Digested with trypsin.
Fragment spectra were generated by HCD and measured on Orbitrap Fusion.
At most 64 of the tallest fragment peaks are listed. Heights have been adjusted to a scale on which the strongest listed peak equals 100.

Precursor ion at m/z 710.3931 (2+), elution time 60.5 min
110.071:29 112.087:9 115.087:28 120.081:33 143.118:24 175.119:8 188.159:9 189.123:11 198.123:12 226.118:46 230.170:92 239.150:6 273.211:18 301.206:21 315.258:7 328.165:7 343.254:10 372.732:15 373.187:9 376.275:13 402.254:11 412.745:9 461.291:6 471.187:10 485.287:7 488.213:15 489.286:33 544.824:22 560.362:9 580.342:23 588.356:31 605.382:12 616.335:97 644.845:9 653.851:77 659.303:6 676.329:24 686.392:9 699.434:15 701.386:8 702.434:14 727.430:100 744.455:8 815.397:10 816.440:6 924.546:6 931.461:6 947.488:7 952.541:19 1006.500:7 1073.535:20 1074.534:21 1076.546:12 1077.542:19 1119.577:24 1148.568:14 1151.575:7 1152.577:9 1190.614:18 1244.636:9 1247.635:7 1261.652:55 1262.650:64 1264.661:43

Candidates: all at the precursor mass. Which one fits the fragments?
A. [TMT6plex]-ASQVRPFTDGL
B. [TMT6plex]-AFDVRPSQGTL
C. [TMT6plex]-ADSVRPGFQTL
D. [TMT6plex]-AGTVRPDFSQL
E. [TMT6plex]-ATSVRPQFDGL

E, [TMT6plex]-ATSVRPQFDGL. Totals of matched b and y ions: 5 for A, 3 for B, 3 for C, 3 for D and 12 for E.

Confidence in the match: very strong
Assignments: 727.430 is b(5)-NH3 | 616.335 is b(9)^2+ | 230.170 is cleaved tag | 489.286 is b(3) | 120.081 is imm F | 588.356 is b(4) | 1119.577 is y(10) | 676.329 is y(6) | 301.206 is b(1) | 952.541 is b(7)-NH3 | 273.211 is a(1) | 488.213 is int. PQFD | 372.732 is b(5)^2+ | 189.123 is y(2) | 402.254 is b(2) | 815.397 is y(7)-NH3 | 373.187 is int. PQF | 412.745 is b(6)-NH3^2+ | 112.087 is imm R-NH3 | 560.362 is a(4) | 644.845 is b(10)^2+ | 701.386 is prec-H2O^2+ | 744.455 is b(5) | 485.287 is b(7)^2+ | 461.291 is a(3) | 659.303 is y(6)-NH3